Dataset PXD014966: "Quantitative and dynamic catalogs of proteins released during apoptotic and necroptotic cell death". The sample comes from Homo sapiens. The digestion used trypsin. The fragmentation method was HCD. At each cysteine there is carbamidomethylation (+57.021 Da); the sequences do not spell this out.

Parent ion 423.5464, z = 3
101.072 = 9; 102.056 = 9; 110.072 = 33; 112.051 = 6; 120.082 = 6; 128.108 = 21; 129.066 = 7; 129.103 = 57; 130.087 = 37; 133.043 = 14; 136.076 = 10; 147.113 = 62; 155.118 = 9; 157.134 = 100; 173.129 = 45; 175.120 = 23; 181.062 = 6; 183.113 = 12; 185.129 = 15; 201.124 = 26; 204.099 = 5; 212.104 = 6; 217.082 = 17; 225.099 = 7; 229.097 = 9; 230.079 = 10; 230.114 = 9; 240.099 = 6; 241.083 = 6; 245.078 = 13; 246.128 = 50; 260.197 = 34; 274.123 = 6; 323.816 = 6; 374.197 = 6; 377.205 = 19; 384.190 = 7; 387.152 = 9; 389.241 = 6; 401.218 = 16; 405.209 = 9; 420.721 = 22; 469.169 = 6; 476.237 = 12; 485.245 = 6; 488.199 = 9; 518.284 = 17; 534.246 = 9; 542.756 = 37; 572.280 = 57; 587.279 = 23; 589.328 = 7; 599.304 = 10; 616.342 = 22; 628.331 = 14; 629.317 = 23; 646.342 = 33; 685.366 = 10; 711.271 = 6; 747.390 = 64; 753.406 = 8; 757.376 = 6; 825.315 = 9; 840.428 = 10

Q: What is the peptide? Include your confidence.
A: ALDESHNQNLK
How sure: 99%
Lower-ranked matches: none close

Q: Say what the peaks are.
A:
101.072 → Q immonium
102.056 → E immonium
110.072 → H immonium
129.103 → y1-H2O
130.087 → y1-NH3
147.113 → y1
157.134 → a2
185.129 → b2
260.197 → y2
377.205 → y6^2
420.721 → y7^2
469.169 → int DESH
476.237 → y8-H2O^2
485.245 → y8^2
534.246 → y9-NH3^2
542.756 → y9^2
599.304 → y10^2
616.342 → y5
753.406 → y6
840.428 → y7

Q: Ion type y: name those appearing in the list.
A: y1, y2, y5, y6, y7, y8, y9 and y10.

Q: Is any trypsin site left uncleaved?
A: There are none.